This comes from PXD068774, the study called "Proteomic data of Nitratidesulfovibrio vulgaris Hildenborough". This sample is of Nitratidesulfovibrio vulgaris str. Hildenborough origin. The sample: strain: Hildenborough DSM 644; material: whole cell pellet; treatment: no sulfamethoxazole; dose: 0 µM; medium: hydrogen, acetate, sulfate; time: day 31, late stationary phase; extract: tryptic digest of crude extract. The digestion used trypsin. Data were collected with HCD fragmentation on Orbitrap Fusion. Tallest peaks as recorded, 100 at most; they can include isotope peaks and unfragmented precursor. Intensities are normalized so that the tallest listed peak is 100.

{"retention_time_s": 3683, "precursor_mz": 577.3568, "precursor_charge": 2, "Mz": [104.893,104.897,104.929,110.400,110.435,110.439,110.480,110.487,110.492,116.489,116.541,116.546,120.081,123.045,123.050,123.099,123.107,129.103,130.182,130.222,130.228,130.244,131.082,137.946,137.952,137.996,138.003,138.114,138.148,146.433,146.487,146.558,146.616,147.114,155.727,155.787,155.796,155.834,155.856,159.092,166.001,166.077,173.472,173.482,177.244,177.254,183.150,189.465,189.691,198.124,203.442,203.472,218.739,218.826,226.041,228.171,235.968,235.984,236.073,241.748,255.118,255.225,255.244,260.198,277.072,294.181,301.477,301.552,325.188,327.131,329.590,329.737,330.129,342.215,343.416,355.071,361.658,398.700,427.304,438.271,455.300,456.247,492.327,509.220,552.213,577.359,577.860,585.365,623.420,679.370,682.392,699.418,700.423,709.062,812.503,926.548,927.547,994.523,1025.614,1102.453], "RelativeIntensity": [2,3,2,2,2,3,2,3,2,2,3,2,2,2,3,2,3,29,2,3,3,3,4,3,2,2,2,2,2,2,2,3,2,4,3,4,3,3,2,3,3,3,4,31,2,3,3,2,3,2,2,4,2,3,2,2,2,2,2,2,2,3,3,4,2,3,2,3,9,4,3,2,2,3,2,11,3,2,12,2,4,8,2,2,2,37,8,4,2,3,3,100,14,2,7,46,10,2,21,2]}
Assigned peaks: b2 228.171; b3-17 325.188; b3 342.215; a4 427.304; b4-17 438.271; b4 455.300; precursor(2+) 577.359; precursor(2+) iso1 577.860; y6-17 682.392; y6 699.418; y6 iso1 700.423; y7 812.503; y8 926.548; y8 iso1 927.547; y9 1025.614
Ranking:
1) KVNIPSLQVR [very likely, 90%]
Chemical formula: C51H92N16O14
Monoisotopic mass: 1152.6979 Da
Intensity explained: 49%
Bond coverage: 4 of 9
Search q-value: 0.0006
Measured neutral mass: 1152.699 Da
Stretches of unproven order: P5-R10